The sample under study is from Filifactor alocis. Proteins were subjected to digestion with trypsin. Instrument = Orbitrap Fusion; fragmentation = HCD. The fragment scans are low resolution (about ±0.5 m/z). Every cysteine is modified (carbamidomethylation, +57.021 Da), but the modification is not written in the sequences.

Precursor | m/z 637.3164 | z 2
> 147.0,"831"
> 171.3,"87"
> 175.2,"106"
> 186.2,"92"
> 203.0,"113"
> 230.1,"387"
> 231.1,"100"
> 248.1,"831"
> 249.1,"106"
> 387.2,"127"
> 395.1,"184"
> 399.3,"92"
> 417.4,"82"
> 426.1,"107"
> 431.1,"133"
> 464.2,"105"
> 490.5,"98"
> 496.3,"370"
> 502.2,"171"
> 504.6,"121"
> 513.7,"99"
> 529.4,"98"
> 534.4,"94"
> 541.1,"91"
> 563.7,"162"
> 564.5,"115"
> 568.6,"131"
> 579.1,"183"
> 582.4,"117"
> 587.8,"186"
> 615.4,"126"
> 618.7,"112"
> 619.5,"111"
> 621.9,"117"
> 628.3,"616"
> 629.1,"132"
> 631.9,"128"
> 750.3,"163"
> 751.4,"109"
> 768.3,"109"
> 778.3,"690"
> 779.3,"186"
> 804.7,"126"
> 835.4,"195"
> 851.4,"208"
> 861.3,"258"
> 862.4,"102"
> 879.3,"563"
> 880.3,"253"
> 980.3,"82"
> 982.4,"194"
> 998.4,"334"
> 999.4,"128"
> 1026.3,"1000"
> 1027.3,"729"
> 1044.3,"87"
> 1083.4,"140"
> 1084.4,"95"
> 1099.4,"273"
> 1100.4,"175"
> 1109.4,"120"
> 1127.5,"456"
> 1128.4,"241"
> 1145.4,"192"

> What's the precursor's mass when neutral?
1272.618 Da, which is the difference m/z − 1.00728 multiplied by 2.

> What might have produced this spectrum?
VMRDFETFTK (0.99)

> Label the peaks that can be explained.
1026.3 is b8, 147.0 is y1, 248.1 is y2, 1027.3 is b8 isotope, 778.3 is b6, 628.3 is parent-H2O++, 879.3 is b7, 1127.5 is b9, 496.3 is y4, 861.3 is b7-H2O, 880.3 is b7 isotope, 1128.4 is b9 isotope, 779.3 is b6 isotope, 587.8 is y9++, 395.1 is y3, 502.2 is b4, 750.3 is a6, 1109.4 is b9-H2O, 203.0 is a2, 862.4 is b7-H2O isotope

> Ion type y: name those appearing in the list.
y1, y2, y3, y4 and y9.

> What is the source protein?
Glutaconyl-CoA decarboxylase subunit alpha (gcdA, D6GTN3), residues 576 to 585.